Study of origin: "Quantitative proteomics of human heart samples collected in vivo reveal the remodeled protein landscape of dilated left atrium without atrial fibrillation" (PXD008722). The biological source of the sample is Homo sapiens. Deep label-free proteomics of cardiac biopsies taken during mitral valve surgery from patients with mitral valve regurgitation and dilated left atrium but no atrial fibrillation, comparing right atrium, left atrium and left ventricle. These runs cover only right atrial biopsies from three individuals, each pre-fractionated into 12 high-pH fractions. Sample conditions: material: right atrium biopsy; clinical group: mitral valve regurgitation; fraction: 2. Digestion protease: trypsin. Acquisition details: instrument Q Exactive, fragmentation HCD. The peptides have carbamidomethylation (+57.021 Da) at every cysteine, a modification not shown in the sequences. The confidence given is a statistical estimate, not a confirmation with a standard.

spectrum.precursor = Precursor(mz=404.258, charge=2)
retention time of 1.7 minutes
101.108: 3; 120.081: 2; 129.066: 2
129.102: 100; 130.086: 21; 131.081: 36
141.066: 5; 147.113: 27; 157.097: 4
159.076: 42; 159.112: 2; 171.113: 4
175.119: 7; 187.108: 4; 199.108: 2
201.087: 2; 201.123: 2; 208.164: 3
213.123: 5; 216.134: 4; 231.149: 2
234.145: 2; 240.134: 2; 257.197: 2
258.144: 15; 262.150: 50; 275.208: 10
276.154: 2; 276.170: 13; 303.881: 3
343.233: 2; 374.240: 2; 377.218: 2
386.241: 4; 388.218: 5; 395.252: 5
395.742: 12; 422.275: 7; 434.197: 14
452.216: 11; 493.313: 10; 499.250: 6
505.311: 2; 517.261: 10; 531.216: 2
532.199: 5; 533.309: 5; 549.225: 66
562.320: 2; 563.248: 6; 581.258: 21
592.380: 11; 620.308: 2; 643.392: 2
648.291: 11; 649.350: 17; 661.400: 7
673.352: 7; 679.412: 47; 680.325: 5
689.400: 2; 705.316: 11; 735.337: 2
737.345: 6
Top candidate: KSVAFKK (0.99)
Molecular formula: C38H66N10O9
Theoretical neutral mass: 806.5014 Da
Bonds covered: 6 of 6
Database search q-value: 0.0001
Protein's organism: Homo sapiens
Order not shown by the fragments: none
Annotation: y1 at 147.113; y2 at 275.208; y3 at 422.275; y4 at 493.313; y5 at 592.380; y6 at 679.412; b2 at 216.134; b4 at 386.241; b5 at 533.309; b6 at 661.400; y1-H2O at 129.102; y1-NH3 at 130.086; y2-H2O at 257.197; b2-NH3 at 199.108; b6-H2O at 643.392; a1 at 101.108; a5 at 505.311; p-H2O²⁺ at 395.252; p-NH3²⁺ at 395.742; internal SVA-H2O at 240.134; internal SVA at 258.144; imm F at 120.081